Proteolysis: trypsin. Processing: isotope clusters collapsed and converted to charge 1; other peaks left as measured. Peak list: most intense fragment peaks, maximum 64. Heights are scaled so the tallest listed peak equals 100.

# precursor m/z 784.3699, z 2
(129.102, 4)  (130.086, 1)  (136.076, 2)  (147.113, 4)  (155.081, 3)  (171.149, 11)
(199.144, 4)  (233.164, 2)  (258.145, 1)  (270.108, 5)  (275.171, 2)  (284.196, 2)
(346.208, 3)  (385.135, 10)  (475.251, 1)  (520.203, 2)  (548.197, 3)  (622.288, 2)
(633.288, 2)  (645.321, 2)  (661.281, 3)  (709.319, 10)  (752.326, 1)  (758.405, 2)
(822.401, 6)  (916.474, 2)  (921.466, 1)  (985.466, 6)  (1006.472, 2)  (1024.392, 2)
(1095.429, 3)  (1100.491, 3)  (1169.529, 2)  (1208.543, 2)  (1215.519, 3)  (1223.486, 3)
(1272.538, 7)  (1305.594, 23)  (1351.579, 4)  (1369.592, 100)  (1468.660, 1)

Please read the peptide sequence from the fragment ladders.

The precursor ion (m/z 784.3699, charge 2+) has a neutral mass of 1566.725 Da.

y series | from C-terminus | start H2O + H+ (19.018):
y1 147.113: +128.095 = K
y2 275.171: +128.058 = Q
y3 346.208: +71.037 = A
y4 475.251: +129.043 = E
y5 622.288: +147.037 = M(+15.99)
y6 709.319: +87.031 = S
y7 822.401: +113.082 = L/I
y8 985.466: +163.065 = Y
y9 1100.491: +115.025 = D
y10 1215.519: +115.028 = D
y11 1272.538: +57.019 = G
y12 1369.592: +97.054 = P
y13 1468.660: +99.068 = V
Gap from the last y ion to MH+: 99.07 = V

So the match is VVPGDDYLSM(+15.99)EAQK, and its mass works out to 1566.724 Da. The masses do not tell L from I, so that choice is not read from the ladders.

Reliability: near certain, 99%
Peaks accounted for:
147.113: y1
275.171: y2
346.208: y3
475.251: y4
622.288: y5
709.319: y6
822.401: y7
985.466: y8
1100.491: y9
1215.519: y10
1272.538: y11
1369.592: y12
1468.660: y13
199.144: b2
129.102: y1-H2O
130.086: y1-NH3
258.145: y2-NH3
645.321: y6-CH4SO
758.405: y7-CH4SO
921.466: y8-CH4SO
1208.543: y11-CH4SO
1305.594: y12-CH4SO
1351.579: y12-H2O
171.149: a2
155.081: internal PG
270.108: internal PGD
385.135: internal PGDD
548.197: internal PGDDY
661.281: internal PGDDYL
136.076: Imm-Y